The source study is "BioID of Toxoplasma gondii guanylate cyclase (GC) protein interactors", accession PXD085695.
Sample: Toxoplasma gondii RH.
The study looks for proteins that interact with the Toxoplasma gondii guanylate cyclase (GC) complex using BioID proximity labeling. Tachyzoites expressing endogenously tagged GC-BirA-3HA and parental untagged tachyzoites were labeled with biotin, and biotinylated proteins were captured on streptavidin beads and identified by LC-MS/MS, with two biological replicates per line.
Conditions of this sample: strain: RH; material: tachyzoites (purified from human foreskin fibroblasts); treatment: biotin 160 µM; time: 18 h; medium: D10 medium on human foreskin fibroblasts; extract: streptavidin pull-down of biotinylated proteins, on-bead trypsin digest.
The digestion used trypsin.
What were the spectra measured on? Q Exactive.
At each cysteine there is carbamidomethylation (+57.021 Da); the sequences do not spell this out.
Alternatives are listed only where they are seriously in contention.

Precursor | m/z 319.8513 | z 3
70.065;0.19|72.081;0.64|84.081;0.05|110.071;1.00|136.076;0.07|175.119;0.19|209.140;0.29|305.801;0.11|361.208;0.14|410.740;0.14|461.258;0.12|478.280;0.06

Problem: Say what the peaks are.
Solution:
175.119 y1
478.280 y3
361.208 y6++
410.740 y7++
461.258 y3-NH3
209.140 a2
72.081 imm V
110.071 imm H

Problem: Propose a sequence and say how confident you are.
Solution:
#1 HVSGVFRR (confident, 99%)

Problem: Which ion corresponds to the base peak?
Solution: The peak at m/z 110.071 belongs to imm H, i.e. the immonium ion of histidine.